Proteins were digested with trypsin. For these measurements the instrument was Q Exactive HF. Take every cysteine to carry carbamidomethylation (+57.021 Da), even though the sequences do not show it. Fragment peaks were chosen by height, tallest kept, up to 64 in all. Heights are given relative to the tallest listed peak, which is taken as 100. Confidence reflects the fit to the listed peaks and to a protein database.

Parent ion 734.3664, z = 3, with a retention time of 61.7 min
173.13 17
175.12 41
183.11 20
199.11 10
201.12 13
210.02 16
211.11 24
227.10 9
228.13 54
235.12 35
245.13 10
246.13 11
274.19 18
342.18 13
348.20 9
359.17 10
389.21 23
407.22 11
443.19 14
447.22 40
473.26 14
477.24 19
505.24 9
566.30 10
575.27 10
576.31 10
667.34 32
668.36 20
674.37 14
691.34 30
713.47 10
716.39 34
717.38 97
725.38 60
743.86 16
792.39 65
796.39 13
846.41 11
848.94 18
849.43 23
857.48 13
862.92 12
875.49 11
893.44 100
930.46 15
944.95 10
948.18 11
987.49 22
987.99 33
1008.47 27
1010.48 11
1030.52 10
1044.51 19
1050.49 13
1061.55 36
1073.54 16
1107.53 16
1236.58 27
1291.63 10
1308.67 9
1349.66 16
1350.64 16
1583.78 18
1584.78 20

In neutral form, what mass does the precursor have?
2200.077 Da, found by subtracting 1.00728 from the m/z and multiplying the difference by 3.

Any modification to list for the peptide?
Modifications to report: none.

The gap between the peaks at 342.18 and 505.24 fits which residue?
The gap equals 163.06 and corresponds to tyrosine (Y), which has a residue mass of 163.06.

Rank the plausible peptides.
LNNYLPHIEVDPETYEVR (99%)

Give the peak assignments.
175.12  y1
199.11  int PE-CO
211.11  b2-NH3
227.10  int PE
228.13  b2
235.12  int PH
274.19  y2
342.18  b3
348.20  int LPH
447.22  y7(2+)
477.24  a4
505.24  b4
566.30  y4
576.31  int PHIEV
667.34  y5
691.34  int PHIEVD
743.86  y12(2+)
792.39  y13(2+)
796.39  y6
848.94  y14(2+)
893.44  y7
930.46  y15(2+)
987.49  y16(2+)
987.99  y16(2+) iso1
1008.47  y8
1044.51  y17(2+)
1107.53  y9
1236.58  y10
1291.63  b11-NH3
1308.67  b11
1349.66  y11
1583.78  y13
1584.78  y13 iso1

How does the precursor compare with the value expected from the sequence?
The theoretical value, m/z 734.3673, yields a relative error of -1.2 ppm.